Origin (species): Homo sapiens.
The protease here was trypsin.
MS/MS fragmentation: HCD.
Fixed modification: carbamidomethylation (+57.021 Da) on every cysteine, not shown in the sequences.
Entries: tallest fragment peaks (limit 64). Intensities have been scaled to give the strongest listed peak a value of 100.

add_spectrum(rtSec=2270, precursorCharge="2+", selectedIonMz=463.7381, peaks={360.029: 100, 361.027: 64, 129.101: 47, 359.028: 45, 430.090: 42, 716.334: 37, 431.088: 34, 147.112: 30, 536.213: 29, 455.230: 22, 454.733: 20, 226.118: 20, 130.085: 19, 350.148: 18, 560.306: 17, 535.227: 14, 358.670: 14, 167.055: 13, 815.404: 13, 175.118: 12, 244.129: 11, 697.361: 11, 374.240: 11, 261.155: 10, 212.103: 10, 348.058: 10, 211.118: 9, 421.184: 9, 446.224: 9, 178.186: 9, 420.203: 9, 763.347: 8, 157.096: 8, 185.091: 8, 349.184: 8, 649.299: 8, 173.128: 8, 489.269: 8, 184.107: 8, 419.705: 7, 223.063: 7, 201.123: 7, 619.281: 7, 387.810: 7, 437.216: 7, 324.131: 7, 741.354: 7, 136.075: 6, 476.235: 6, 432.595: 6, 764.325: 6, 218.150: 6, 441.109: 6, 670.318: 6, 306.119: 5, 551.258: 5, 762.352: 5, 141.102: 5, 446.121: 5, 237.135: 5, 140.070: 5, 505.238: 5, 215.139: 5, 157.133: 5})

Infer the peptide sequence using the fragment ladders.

Precursor m/z = 463.7381, charge = 2+, neutral mass = 925.462 Da.

y ions, from the C-terminus, starting at water plus a proton (19.018):
y1 147.112: +128.094 = K
y2 261.155: +114.043 = N
y3 374.240: +113.085 = L/I
y4 489.269: +115.029 = D
y5 560.306: +71.037 = A
y6 697.361: +137.055 = H
The last y ion falls 229.11 short of MH+, which corresponds to a gap that may be Q + T (this step gives no order)

These singly charged ions give only part of the sequence: (229.11 Da)HADLNK. Each L may be isoleucine.

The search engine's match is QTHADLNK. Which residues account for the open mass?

The gap of 229.11 is QT, calculated 229.106.
Total: 925.462 Da calculated, 925.462 Da from the precursor.

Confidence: 99%
Peaks accounted for:
- y1-18, 129.101
- y1, 147.112
- b5-17, 536.213
- p-17^2, 455.230
- p-18^2, 454.733
- y1-17, 130.085
- b3-17, 350.148
- y5, 560.306
- b5-18, 535.227
- y2-17, 244.129
- y6, 697.361
- y3, 374.240
- y2, 261.155
- b2-18, 212.103
- b4-17, 421.184
- b4-18, 420.203
- y6^2, 349.184
- b6-17, 649.299
- y4, 489.269
- HADL internal, 437.216
- HAD internal, 324.131
- b7-18, 762.352